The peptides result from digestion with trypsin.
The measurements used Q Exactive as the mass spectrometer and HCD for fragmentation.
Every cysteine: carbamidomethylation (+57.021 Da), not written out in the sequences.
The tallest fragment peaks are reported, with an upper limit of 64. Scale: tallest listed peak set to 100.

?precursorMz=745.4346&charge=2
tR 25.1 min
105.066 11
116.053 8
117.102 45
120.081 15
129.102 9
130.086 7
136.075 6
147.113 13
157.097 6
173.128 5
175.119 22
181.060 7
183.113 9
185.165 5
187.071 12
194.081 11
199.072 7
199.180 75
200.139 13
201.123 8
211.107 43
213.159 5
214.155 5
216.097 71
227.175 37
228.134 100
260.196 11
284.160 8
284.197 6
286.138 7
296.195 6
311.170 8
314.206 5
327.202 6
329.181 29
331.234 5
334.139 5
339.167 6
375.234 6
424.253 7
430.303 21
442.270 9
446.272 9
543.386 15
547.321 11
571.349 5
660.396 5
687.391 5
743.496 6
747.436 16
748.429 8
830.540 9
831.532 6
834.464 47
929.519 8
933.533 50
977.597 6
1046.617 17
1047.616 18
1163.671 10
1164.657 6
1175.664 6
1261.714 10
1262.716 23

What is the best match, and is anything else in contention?
VQVGEFSSIIGLIK
Match confidence: almost certain

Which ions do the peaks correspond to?
| m/z | ion |
|---|---|
| 120.081 | imm. F |
| 129.102 | y1-18 |
| 130.086 | y1-17 |
| 147.113 | y1 |
| 200.139 | a2 |
| 211.107 | b2-17 |
| 228.134 | b2 |
| 260.196 | y2 |
| 284.197 | int. IIG |
| 286.138 | int. VGE |
| 296.195 | int. SII-18 |
| 314.206 | int. SII |
| 327.202 | b3 |
| 334.139 | int. GEF |
| 430.303 | y4 |
| 543.386 | y5 |
| 687.391 | y13-17^2 |
| 743.496 | y7 |
| 830.540 | y8 |
| 977.597 | y9 |
| 1163.671 | y11 |
| 1262.716 | y12 |